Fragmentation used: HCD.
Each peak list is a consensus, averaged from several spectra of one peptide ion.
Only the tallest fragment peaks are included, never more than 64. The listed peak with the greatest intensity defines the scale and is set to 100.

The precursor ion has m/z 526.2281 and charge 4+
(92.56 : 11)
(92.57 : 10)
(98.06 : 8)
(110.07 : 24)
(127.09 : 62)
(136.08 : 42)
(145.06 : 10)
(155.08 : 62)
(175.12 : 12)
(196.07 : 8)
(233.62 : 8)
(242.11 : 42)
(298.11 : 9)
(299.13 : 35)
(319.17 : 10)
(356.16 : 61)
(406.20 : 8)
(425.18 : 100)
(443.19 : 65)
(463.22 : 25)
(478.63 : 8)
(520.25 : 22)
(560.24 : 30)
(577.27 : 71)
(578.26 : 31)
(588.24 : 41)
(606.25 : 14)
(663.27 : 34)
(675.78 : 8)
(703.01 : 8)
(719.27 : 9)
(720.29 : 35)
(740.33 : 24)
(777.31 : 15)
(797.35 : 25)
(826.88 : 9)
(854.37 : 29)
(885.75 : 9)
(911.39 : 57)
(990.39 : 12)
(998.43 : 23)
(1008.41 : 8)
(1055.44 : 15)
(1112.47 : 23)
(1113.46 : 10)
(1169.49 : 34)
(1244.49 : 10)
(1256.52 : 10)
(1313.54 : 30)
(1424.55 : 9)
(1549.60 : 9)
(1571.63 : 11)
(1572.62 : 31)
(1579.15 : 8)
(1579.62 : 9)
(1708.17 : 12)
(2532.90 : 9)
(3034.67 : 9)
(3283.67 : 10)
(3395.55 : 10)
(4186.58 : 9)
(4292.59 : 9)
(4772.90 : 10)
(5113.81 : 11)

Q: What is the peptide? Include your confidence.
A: GSR[+10.0083]GGSGGSYGGGGSGGGYGGGSGSR (99%)

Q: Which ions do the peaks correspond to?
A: 175.12 y1 | 319.17 y3 | 406.20 y4 | 463.22 y5 | 520.25 y6 | 577.27 y7 | 740.33 y8 | 797.35 y9 | 854.37 y10 | 911.39 y11 | 998.43 y12 | 1055.44 y13 | 1112.47 y14 | 1169.49 y15 | 145.06 b2 | 560.24 y7-NH3 | 1572.62 y20-H2O | 136.08 imm Y | 578.26 y7 isotope | 1113.46 y14 isotope

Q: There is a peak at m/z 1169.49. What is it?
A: Peak m/z 1169.49 -> y15: the last 15 residues (GGGSGGGYGGGSGSR), charge 1+.

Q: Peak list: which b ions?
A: b2.

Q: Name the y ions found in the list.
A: y1, y3, y4, y5, y6, y7, y8, y9, y10, y11, y12, y13, y14 and y15.